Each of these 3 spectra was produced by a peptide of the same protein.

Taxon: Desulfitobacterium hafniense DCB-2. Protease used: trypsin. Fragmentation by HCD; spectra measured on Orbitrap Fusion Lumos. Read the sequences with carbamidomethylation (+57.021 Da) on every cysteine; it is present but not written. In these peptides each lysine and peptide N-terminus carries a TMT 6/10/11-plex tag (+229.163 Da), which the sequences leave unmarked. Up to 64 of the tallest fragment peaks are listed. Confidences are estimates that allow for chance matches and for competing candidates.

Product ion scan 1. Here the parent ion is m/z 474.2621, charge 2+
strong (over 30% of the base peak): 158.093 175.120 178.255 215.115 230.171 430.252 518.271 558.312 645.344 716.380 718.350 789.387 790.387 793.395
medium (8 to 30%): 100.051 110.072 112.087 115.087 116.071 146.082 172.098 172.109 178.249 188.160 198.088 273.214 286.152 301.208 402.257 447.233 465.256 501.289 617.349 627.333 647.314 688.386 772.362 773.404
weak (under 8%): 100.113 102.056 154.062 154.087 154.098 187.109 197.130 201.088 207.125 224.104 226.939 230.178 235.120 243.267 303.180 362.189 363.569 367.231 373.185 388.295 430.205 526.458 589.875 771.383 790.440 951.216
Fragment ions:
175.120 → y1 +R
303.180 → y3 +AG
447.233 → y5 +GS
518.271 → y6 +A
647.314 → y7 +E
301.208 → b1 +A
430.252 → b2 +E
501.289 → b3 +A
558.312 → b4 +G
645.344 → b5 +S
716.380 → b6 +A
773.404 → b7 +G
158.093 → y1-NH3
215.115 → y2-NH3
286.152 → y3-NH3
373.185 → y4-NH3
430.205 → y5-NH3
627.333 → b5-H2O
273.214 → a1
402.257 → a2
617.349 → a5
688.386 → a6
465.256 → precursor-H2O++
201.088 → internal-EA
102.056 → E immonium
112.087 → R-NH3 immonium
230.171 → cleaved tag
Match: AEAGSAGR [very strong]

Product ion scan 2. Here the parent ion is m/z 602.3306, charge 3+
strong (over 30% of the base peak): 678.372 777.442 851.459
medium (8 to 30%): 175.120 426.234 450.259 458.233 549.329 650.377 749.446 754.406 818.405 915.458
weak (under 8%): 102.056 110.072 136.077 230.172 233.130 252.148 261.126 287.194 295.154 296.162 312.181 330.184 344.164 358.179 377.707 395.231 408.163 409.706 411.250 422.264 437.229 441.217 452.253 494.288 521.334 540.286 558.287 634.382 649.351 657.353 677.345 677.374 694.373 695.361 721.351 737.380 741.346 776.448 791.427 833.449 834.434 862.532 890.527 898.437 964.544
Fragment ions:
175.120 → y1 +R
312.181 → y2 +H
411.250 → y3 +V
558.287 → y4 +M[+15.9949]
721.351 → y5 +Y
818.405 → y6 +P
409.706 → y6++
915.458 → y7 +P
458.233 → y7++
287.194 → b1 +G
450.259 → b2 +Y
549.329 → b3 +V
678.372 → b4 +E
777.442 → b5 +V
890.527 → b6 +L
295.154 → y2-NH3
494.288 → y4-CH4SO
657.353 → y5-CH4SO
754.406 → y6-CH4SO
377.707 → y6-CH4SO++
851.459 → y7-CH4SO
898.437 → y7-NH3
426.234 → y7-CH4SO++
964.544 → y8-CH4SO
422.264 → a2
521.334 → a3
650.377 → a4
749.446 → a5
862.532 → a6
233.130 → internal-PY-CO
261.126 → internal-PY
358.179 → internal-PPY
408.163 → internal-PYM[+15.9949]
741.346 → internal-PPYM[+15.9949]VH
102.056 → E immonium
110.072 → H immonium
136.077 → Y immonium
230.172 → cleaved tag
Match: GYVEVLPPYM[+15.9949]VHR [very strong]

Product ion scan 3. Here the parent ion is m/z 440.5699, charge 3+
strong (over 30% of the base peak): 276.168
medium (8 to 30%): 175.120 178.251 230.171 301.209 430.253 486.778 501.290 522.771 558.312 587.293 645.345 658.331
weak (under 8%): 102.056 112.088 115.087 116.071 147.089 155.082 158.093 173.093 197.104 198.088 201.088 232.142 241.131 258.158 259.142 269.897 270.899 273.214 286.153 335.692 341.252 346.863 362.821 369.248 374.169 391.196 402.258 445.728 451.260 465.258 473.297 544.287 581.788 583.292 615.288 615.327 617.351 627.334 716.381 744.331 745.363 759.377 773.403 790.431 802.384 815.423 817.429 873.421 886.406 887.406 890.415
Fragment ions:
175.120 → y1 +R
276.168 → y2 +T
391.196 → y3 +D
445.728 → y9++
301.209 → b1 +A
430.253 → b2 +E
501.290 → b3 +A
558.312 → b4 +G
645.345 → b5 +S
716.381 → b6 +A
773.403 → b7 +G
465.258 → b8++ +R
522.771 → b9++ +D
158.093 → y1-NH3
258.158 → y2-H2O
259.142 → y2-NH3
374.169 → y3-NH3
587.293 → y5-NH3
658.331 → y6-NH3
745.363 → y7-NH3
802.384 → y8-NH3
873.421 → y9-NH3
627.334 → b5-H2O
273.214 → a1
402.258 → a2
473.297 → a3
617.351 → a5
173.093 → internal-EA-CO
201.088 → internal-EA
102.056 → E immonium
112.088 → R-NH3 immonium
230.171 → cleaved tag
Match: AEAGSAGRDTR [very strong]

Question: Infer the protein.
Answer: Serine--tRNA ligase (serS, B8FXX3).

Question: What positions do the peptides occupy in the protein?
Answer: GYVEVLPPYMVHR (188-200), AEAGSAGR (261-268), AEAGSAGRDTR (261-271).

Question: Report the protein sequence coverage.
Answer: 6%, that is 24 of 421 residues.